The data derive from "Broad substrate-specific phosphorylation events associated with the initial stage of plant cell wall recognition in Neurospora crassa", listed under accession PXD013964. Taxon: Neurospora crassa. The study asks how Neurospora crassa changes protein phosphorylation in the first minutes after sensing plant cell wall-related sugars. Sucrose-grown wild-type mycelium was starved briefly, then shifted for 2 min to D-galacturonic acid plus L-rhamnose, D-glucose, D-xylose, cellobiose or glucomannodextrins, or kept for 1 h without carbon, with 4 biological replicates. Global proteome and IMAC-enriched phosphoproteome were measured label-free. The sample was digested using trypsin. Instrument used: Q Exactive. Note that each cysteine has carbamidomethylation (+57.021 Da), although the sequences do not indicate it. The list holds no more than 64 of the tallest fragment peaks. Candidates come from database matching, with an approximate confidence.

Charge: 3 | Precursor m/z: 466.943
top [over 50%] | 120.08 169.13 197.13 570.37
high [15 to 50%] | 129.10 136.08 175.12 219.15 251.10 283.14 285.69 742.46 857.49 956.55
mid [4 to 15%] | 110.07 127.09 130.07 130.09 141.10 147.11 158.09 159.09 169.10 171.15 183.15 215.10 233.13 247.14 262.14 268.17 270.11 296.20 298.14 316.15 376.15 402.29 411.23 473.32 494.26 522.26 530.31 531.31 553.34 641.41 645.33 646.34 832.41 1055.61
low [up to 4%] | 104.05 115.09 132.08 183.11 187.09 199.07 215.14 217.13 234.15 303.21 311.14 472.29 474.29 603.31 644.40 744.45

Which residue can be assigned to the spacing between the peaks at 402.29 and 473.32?
With a residue mass of 71.04, alanine (A) matches the gap of 71.03.

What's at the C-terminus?
R, that is, arginine.

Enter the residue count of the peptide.
Residues: 13.

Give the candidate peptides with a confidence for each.
VFPVVDTAPAVKR
ID confidence: 0.99
Other candidates: none close

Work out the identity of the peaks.
175.12 (y1+), 303.21 (y2+), 402.29 (y3+), 473.32 (y4+), 570.37 (y5+), 285.69 (y5++), 641.41 (y6+), 742.46 (y7+), 857.49 (y8+), 956.55 (y9+), 247.14 (b2+), 158.09 (y1-NH3+), 553.34 (y5-NH3+), 219.15 (a2+), 141.10 (internal AP-CO), 169.10 (internal AP), 169.13 (internal PV-CO), 197.13 (internal PV), 215.10 (internal VD), 268.17 (internal PAV), 296.20 (internal PVV), 298.14 (internal VDT-H2O), 316.15 (internal VDT), 411.23 (internal PVVD), 120.08 (immonium F)

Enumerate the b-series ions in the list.
b2.

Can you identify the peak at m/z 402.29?
m/z 402.29 represents y3+, namely the last 3 residues (VKR), charge 1+.

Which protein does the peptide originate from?
Uncharacterized protein (NCU04036, Q7RZH9), residues 17 to 29.